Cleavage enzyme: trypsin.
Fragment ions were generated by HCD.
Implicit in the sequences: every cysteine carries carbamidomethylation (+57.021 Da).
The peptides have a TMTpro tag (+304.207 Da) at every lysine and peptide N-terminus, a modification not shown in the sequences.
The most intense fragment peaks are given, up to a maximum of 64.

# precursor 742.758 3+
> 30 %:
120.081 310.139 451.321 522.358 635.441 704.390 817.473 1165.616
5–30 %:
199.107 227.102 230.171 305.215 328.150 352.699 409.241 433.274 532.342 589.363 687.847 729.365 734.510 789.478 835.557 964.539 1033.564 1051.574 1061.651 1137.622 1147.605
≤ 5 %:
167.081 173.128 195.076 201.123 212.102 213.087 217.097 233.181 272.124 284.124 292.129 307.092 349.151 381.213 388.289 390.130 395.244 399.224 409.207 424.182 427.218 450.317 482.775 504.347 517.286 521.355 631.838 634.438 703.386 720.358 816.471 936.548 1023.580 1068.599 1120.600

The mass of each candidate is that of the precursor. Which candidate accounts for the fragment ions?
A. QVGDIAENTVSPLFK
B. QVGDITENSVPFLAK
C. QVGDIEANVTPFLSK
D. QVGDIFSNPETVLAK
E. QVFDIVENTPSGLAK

The answer is D. The matched b and y ions number 6 for A, 8 for B, 6 for C, 14 for D and 5 for E.

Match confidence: almost certain
Fragment ions:
- b4, 704.390
- y2, 522.358
- b5, 817.473
- y3, 635.441
- int. PET-H2O, 310.139
- y1, 451.321
- b8, 1165.616
- imm(F), 120.081
- b6, 964.539
- b1, 433.274
- int. PE, 227.102
- b7, 1051.574
- int. PET, 328.150
- y5, 835.557
- y4, 734.510
- b2, 532.342
- b7-H2O, 1033.564
- b8-H2O, 1147.605
- int. PE-CO, 199.107
- y7, 1061.651
- a8, 1137.622
- b3, 589.363
- intact tag, 305.215
- a5, 789.478
- int. TV-CO, 173.128
- int. TV, 201.123
- a6, 936.548
- int. PETV, 427.218
- a2, 504.347
- int. VGD, 272.124
- a7, 1023.580
- int. NP, 212.102
- int. FSN, 349.151